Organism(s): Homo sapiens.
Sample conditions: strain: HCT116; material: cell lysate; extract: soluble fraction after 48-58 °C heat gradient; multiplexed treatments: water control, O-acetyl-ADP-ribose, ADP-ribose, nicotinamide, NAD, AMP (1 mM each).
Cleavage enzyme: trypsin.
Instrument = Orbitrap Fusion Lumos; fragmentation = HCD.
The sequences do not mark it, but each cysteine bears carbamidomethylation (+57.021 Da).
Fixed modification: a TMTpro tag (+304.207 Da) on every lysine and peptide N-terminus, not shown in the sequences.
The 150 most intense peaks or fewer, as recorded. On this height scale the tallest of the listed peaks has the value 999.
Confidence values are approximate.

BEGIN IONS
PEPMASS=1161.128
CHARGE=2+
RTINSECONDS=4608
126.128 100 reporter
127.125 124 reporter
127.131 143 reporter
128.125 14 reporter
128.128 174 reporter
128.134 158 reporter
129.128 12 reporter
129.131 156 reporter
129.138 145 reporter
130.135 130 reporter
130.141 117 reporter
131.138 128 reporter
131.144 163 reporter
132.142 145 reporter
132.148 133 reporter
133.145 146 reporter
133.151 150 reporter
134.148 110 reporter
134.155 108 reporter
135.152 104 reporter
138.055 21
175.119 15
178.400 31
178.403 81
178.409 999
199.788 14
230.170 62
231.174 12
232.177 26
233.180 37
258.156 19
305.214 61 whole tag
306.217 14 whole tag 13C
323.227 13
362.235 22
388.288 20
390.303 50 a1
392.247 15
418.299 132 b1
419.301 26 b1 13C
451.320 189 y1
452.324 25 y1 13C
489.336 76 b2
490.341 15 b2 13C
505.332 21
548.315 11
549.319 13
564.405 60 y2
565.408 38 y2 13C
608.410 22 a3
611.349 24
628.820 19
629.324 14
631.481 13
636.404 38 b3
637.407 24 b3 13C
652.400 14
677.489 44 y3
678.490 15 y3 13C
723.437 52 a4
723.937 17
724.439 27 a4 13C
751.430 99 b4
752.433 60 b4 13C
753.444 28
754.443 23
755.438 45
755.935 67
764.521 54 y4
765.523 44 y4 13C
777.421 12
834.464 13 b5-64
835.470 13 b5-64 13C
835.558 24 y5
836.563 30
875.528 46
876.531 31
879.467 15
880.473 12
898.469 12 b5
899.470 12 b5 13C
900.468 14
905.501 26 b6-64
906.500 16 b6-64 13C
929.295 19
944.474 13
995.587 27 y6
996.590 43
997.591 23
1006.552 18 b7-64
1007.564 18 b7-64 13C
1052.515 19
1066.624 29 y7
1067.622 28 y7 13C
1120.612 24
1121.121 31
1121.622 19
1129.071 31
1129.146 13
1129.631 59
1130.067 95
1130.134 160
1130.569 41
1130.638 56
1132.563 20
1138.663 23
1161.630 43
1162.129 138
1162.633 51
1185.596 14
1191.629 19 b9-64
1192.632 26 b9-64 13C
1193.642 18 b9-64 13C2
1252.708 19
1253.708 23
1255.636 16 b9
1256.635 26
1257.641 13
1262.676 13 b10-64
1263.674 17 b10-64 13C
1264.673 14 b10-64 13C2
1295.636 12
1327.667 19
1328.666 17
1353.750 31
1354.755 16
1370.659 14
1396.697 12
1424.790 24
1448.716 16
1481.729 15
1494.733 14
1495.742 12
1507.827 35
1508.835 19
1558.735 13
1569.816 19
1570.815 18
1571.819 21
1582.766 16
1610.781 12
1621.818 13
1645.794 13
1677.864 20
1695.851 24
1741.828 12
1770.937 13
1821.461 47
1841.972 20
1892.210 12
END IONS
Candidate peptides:
#1 LAFDM(ox)ATNAACASLLK (confidence 99%)
PTMs: oxidation on M5
Theoretical neutral mass: 2320.2416 Da
Matched intensity: 54%
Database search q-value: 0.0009
Taxon: Homo sapiens
Neutral mass: 2320.241 Da
Residues the ladder does not order: A6-A9